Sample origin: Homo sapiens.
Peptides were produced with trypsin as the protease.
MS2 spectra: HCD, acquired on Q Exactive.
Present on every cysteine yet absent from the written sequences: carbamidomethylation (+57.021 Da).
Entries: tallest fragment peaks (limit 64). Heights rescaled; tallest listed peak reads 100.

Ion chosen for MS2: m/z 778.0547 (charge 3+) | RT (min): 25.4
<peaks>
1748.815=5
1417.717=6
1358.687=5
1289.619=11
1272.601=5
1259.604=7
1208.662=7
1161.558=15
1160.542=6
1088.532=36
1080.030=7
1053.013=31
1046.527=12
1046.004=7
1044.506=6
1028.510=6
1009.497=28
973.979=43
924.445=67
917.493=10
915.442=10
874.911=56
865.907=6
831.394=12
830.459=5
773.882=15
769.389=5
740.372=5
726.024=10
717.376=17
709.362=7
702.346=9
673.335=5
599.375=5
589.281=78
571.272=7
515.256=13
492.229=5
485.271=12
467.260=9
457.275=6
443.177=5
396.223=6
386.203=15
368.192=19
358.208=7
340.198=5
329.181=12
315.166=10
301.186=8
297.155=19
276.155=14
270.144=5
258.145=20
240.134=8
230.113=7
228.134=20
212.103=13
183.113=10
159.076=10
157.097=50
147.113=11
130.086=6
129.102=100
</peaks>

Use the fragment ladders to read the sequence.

Converting the precursor at m/z 778.0547 (3+) to neutral mass gives 2331.142 Da.

y series from the C-terminal end, starting value H2O + H+ (19.018):
y1 147.113: +128.095 = K
y2 276.155: +129.042 = E
y4 492.229: +216.074 = a gap, perhaps D + T, or E + S
y5 589.281: +97.052 = P
y6 717.376: +128.095 = K
y7 830.459: +113.083 = L/I
y8 917.493: +87.034 = S
y9 1046.527: +129.034 = E
y10 1161.558: +115.031 = D
y11 1289.619: +128.061 = Q
y12 1417.717: +128.098 = K
y ion 1748.815: +331.098 = an unresolved gap
Going from the last y ion to the whole peptide (MH+): 583.33 = an unresolved gap

b ladder (N-terminus first), start = proton (1.007):
b ion 157.097: +156.090 = a gap, perhaps R, or G + V
b ion 228.134: +71.037 = A
b ion 315.166: +87.032 = S
b ion 386.203: +71.037 = A
b ion 485.271: +99.068 = V
b ion 915.442: +430.171 = an unresolved gap

From b 485.271, y 1748.815 and the neutral mass: 99.07 = V

What the steps support is <156.090>ASAVV<331.098>KQDESLKP<216.074>EK; they leave the rest open. Read L as L or I.

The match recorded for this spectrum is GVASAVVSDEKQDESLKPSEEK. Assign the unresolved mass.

156.090 Da is GV, whose residues add up to 156.090.
331.098 Da is SDE, whose residues add up to 331.102.
216.074 Da is SE, whose residues add up to 216.075.
Peptide mass: 2331.144 Da (calculated).

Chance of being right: 99%
Peak labels: a2 129.102; y1-NH3 130.086; y1 147.113; b2 157.097; AS internal 159.076; ASA-H2O internal 212.103; b3 228.134; ASA internal 230.113; y2-H2O 258.145; y2 276.155; b4-H2O 297.155; b4 315.166; VASA internal 329.181; a5 358.208; b5-H2O 368.192; b5 386.203; PSEE internal 443.177; a6 457.275; b6-H2O 467.260; b6 485.271; y4 492.229; y9-NH3 2+ 515.256; y5-H2O 571.272; y5 589.281; y19 3+ 702.346; y12 2+ 709.362; y6 717.376; y20 3+ 726.024; y13 2+ 773.882; y7 830.459; y14 2+ 831.394; y15-H2O 2+ 865.907; y15 2+ 874.911; b10 915.442; y8 917.493; y16 2+ 924.445; y17 2+ 973.979; y18 2+ 1009.497; y19-NH3 2+ 1044.506; y9 1046.527; y19 2+ 1053.013; y20 2+ 1088.532; y10 1161.558; y11-NH3 1272.601; y11 1289.619; y12 1417.717; y15 1748.815